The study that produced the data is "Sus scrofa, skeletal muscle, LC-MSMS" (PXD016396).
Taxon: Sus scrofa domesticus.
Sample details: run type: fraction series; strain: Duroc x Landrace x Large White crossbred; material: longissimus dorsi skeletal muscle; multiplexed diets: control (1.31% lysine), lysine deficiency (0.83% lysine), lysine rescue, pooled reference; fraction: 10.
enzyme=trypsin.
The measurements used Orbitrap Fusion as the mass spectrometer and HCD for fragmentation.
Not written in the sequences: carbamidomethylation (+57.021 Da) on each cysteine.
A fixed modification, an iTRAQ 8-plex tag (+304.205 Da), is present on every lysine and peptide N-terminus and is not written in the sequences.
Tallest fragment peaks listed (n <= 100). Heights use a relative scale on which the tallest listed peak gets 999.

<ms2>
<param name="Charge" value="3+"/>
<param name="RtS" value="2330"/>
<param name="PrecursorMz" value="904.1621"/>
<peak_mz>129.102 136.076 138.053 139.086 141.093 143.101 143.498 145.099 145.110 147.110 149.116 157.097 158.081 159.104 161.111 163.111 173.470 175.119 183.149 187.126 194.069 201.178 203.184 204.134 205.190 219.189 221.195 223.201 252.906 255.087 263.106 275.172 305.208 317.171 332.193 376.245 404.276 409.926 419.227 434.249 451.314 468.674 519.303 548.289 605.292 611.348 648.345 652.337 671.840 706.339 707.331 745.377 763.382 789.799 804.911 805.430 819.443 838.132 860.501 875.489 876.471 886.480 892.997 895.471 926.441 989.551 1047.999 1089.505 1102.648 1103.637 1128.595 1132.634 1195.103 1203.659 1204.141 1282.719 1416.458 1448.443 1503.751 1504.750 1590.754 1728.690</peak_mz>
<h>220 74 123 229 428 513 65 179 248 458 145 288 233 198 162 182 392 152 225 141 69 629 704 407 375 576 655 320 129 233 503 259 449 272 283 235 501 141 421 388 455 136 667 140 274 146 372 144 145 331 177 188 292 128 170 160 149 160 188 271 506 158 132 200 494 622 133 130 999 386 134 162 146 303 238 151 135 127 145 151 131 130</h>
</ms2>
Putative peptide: VDEYDYSKPIQGQQK
Assignment confidence: 98%
Mods: only the fixed ones; Calculated mass: 2709.4742 Da; Share of listed intensity explained: 20%; Cleavages seen: 7 of 14; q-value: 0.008; Precursor neutral mass: 2709.464 Da; Stretches of unproven order: Y4-D5, S7-K8, P9-Q14
Explained peaks: imm. Y 136.076, tag ion 305.208, b1 404.276, y1 451.314, b2 519.303, b3 648.345, b8²⁺ 804.911, y5-NH3 875.489, b5 926.441, b6 1089.505, y7 1102.648